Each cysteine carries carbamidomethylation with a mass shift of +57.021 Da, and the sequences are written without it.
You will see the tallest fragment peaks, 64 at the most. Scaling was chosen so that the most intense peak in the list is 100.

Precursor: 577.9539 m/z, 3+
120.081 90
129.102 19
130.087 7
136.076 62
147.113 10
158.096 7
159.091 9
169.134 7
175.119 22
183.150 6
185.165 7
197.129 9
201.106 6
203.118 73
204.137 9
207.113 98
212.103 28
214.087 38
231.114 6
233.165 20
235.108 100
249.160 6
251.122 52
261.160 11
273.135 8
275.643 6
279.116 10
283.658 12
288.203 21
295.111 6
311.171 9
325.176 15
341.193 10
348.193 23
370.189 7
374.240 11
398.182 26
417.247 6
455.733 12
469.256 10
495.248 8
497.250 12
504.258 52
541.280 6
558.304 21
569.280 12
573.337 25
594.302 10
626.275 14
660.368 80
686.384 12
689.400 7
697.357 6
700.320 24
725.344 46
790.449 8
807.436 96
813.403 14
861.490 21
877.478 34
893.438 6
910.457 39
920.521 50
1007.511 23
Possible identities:
* VPNWPMPPLMNNHGK - 99%
Monoisotopic mass: 1730.8385 Da; Mass error: +0.8 ppm; Intensity explained: 26%; Bonds covered: 12 of 14; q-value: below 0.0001; Neutral mass: 1730.840 Da; Stretches of unproven order: V1-P2
Interpreted peaks:
147.11	y1
204.14	y2
341.19	y3
569.28	y5
700.32	y6
813.40	y7
910.46	y8
455.73	y8^2+
1007.51	y9
504.26	y9^2+
197.13	b2
311.17	b3
497.25	b4
594.30	b5
725.34	b6
129.10	y1-H2O
130.09	y1-NH3
893.44	y8-NH3
169.13	a2
469.26	a4
398.18	internal PNW
626.28	internal PNWPM
159.09	W immonium

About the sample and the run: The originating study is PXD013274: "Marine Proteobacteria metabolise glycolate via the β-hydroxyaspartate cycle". The sample under study is from Paracoccus denitrificans PD1222. Experimental condition: strain: PD1222; material: cells; time: mid-exponential phase; extract: SDS lysate, tryptic peptides (SP3). enzyme=trypsin. The mass spectrometer used for acquisition was Q Exactive.